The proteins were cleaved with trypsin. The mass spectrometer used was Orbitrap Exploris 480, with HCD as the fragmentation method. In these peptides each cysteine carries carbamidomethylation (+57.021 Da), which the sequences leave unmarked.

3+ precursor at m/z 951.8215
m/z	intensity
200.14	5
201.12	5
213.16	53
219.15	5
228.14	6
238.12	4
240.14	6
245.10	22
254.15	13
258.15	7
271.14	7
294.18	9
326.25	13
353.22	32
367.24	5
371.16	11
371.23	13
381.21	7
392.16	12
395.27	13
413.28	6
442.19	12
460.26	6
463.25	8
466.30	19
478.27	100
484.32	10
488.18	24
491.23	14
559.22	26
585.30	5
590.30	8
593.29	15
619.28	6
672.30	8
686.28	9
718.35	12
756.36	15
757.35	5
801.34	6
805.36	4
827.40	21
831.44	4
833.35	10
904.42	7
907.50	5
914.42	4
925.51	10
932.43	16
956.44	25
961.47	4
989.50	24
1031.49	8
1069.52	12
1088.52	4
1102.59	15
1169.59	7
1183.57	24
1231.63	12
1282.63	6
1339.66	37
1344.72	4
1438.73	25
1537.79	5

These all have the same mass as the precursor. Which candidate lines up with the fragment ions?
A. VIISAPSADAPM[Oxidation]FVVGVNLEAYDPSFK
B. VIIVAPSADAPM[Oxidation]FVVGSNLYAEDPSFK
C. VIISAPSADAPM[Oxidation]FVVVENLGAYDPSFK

The peptide is VIISAPSADAPM[Oxidation]FVVGVNLEAYDPSFK (A). Matched b and y ion counts: 19 for A, 9 for B and 15 for C.

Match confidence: 99%
Fragment matches:
m/z 200.14: int(NL-CO)
m/z 201.12: int(IS)
m/z 213.16: b2
m/z 228.14: int(NL)
m/z 245.10: int(PM[Oxidation])
m/z 271.14: int(GVN)
m/z 294.18: y2
m/z 326.25: b3
m/z 371.16: int(PSAD)
m/z 381.21: y3
m/z 392.16: int(PM[Oxidation]F)
m/z 395.27: b4-H2O
m/z 413.28: b4
m/z 442.19: int(PSADA)
m/z 460.26: y4-H2O
m/z 466.30: b5-H2O
m/z 478.27: y4
m/z 484.32: b5
m/z 491.23: int(PM[Oxidation]FV)
m/z 590.30: int(PM[Oxidation]FVV)
m/z 593.29: y5
m/z 756.36: y6
m/z 827.40: y7
m/z 907.50: b10-H2O
m/z 925.51: b10
m/z 956.44: y8
m/z 1069.52: y9
m/z 1169.59: b12
m/z 1183.57: y10
m/z 1282.63: y11
m/z 1339.66: y12
m/z 1438.73: y13
m/z 1537.79: y14